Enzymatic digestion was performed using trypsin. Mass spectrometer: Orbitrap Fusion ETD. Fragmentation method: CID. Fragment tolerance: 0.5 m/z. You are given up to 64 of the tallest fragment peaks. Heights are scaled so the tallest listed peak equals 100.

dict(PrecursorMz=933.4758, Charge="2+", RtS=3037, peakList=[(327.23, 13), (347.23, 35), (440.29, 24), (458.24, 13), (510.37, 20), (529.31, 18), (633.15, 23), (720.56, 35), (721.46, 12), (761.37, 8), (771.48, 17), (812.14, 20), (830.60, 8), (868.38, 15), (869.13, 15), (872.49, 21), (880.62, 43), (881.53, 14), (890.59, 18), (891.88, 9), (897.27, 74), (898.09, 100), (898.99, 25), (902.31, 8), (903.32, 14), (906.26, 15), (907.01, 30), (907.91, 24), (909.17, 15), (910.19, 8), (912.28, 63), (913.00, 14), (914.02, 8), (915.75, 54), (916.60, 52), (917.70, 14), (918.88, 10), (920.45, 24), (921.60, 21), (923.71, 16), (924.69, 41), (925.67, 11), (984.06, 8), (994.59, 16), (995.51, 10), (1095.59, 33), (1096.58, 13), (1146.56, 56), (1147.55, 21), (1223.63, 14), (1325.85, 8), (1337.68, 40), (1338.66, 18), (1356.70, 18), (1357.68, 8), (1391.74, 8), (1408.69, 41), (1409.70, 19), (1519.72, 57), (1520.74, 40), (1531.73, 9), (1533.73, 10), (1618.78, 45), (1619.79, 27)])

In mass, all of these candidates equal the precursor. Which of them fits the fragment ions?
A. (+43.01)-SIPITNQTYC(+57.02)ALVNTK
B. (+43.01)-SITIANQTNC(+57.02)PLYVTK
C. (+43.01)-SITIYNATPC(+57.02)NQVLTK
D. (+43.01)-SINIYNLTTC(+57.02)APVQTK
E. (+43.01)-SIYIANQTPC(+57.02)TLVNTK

Option B: (+43.01)-SITIANQTNC(+57.02)PLYVTK. For the b and y ions, the match counts are 4 for A, 20 for B, 7 for C, 5 for D and 3 for E.

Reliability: fairly confident
Peak annotations: b3-H2O at 327.23; y3 at 347.23; b4-H2O at 440.29; b4 at 458.24; y4 at 510.37; b5 at 529.31; y6 at 720.56; y6+i at 721.46; y13^2 at 761.37; b7 at 771.48; y14^2 at 812.14; b8 at 872.49; y7 at 880.62; y7+i at 881.53; prec-H2O^2 at 924.69; y8 at 994.59; y8+i at 995.51; y9 at 1095.59; y9+i at 1096.58; b10 at 1146.56; b10+i at 1147.55; y10 at 1223.63; y11 at 1337.68; b12 at 1356.70; b12+i at 1357.68; y12-NH3 at 1391.74; y12 at 1408.69; y12+i at 1409.70; b13 at 1519.72; b13+i at 1520.74; b14 at 1618.78; b14+i at 1619.79